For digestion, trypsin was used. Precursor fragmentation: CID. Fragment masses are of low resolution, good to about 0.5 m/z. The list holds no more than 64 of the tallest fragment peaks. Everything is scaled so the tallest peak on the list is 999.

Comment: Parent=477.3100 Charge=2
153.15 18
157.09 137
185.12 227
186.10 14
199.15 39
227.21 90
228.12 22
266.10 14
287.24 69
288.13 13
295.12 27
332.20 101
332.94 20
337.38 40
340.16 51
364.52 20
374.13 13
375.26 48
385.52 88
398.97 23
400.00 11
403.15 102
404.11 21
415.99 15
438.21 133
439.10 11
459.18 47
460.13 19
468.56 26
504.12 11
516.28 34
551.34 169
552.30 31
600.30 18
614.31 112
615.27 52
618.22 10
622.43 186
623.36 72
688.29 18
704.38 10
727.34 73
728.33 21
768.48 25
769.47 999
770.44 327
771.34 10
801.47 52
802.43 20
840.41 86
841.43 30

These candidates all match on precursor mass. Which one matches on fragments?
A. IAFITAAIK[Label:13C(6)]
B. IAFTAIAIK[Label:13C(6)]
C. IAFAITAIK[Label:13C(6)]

It is C, IAFAITAIK[Label:13C(6)]. b and y ion matches: 11 for A, 12 for B and 15 for C.

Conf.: 99%
Identified fragments: 153.15: y1, 157.09: a2, 185.12: b2, 332.20: b3, 337.38: y3, 375.26: a4, 385.52: y7²⁺, 403.15: b4, 404.11: b4 iso1, 438.21: y4, 439.10: y4 iso1, 516.28: b5, 551.34: y5, 552.30: y5 iso1, 622.43: y6, 623.36: y6 iso1, 769.47: y7, 770.44: y7 iso1, 801.47: b8, 802.43: b8 iso1, 840.41: y8, 841.43: y8 iso1